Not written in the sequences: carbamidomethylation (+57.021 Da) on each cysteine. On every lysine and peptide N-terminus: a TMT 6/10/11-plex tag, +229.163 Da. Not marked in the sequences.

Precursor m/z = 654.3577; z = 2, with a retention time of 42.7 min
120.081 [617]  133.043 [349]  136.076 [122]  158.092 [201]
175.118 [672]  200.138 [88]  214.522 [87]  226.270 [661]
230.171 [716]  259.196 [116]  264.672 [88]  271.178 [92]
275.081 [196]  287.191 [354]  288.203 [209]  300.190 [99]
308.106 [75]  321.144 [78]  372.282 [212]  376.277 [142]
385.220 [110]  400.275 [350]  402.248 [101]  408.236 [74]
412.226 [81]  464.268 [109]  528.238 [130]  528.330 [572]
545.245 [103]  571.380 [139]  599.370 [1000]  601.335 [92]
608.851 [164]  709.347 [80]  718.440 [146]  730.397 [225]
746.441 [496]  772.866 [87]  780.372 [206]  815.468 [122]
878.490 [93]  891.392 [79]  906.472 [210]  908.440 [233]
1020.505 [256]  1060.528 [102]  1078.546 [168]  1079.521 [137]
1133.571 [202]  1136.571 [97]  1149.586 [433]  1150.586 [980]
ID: GLQAFCNLR
Conf.: 99%
Modified residues: only the fixed ones; Theoretical neutral mass: 1306.7019 Da; Error: -0.8 ppm; Explained intensity: 61%; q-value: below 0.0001; Protein: Ras GTPase-activating protein 1 (RASA1, P20936); Protein positions: 571-579; Neutral mass: 1306.701 Da; Stretches of unproven order: none
Interpreted peaks:
  599.370 b4+
  230.171 intact tag
  175.118 y1+
  120.081 imm. F
  528.330 b3+
  746.441 b5+
  287.191 b1+
  400.275 b2+
  133.043 imm. C(cam)
  1020.505 b7+
  908.440 y7+
  372.282 a2+
  906.472 b6+
  288.203 y2+
  780.372 y6+
  158.092 y1-NH3+
  275.081 internal CN
  718.440 a5+
  259.196 a1+
  385.220 y3-NH3+
  545.245 y4-NH3+
  402.248 y3+
  271.178 y2-NH3+
  709.347 y5+
  308.106 internal FC

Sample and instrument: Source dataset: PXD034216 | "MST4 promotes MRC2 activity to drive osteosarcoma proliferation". The origin of the sample is Homo sapiens. Sample conditions: strain: SaOS-2; material: osteosarcoma cells; tmt mix: MST4 overexpression and empty vector control, three replicates each. Protease used: trypsin. Spectra were recorded on Orbitrap Fusion using HCD fragmentation.